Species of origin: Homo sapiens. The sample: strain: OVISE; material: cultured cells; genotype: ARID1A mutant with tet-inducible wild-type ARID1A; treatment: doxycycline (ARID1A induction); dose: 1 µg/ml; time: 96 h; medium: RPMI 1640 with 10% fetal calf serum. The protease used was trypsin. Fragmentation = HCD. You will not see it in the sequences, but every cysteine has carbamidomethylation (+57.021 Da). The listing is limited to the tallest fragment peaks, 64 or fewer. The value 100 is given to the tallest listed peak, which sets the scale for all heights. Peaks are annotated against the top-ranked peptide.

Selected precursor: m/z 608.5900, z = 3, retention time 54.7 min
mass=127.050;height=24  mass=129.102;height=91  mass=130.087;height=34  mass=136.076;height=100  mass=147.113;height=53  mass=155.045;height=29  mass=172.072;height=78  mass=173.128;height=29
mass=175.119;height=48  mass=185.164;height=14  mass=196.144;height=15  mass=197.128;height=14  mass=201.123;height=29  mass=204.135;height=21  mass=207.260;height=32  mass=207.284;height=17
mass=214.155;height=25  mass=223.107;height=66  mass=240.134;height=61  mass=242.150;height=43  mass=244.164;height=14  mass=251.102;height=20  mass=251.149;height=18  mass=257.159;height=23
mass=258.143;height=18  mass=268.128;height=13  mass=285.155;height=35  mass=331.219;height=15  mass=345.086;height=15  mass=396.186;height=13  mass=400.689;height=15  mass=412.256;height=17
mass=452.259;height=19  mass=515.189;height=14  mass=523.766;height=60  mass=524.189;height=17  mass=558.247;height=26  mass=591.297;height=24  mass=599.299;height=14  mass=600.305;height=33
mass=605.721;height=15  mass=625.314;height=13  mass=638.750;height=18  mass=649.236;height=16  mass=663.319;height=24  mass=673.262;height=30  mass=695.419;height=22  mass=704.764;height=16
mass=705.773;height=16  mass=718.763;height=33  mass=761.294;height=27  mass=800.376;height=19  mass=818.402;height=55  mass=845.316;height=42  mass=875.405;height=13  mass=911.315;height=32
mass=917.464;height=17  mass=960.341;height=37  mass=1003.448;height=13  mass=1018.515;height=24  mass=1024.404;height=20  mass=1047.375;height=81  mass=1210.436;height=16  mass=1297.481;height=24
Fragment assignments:
y1-H2O 129.102
y1-NH3 130.087
imm Y 136.076
y1 147.113
b2-NH3 155.045
b2 172.072
int(LS-CO) 173.128
int(LS) 201.123
y2 204.135
int(IQ-CO) 214.155
int(SY-CO) 223.107
int(IQ) 242.150
int(SY) 251.102
a3 257.159
b3-NH3 268.128
b3 285.155
b4-NH3 396.186
y10-H2O²⁺ 515.189
y10²⁺ 524.189
y5 558.247
y11²⁺ 605.721
y12²⁺ 649.236
y6 673.262
y13²⁺ 705.773
y14-NH3²⁺ 761.294
y8 845.316
y9 960.341
y10 1047.375
y11 1210.436
y12 1297.481
Likeliest peptide: GNIQLSYSDGDDCGHGK via the M+1 peak
Estimated probability: 0.50
Alternative assignments: GNIQ(+0.98)LSYSDGDDCGHGK (0.40)
The 1 Da shift has two readings: isotope or deamidation.
Protein match: Cation-independent mannose-6-phosphate receptor (IGF2R, P11717)
Taxon: Homo sapiens
Measured neutral mass: 1822.748 Da (M+1 peak)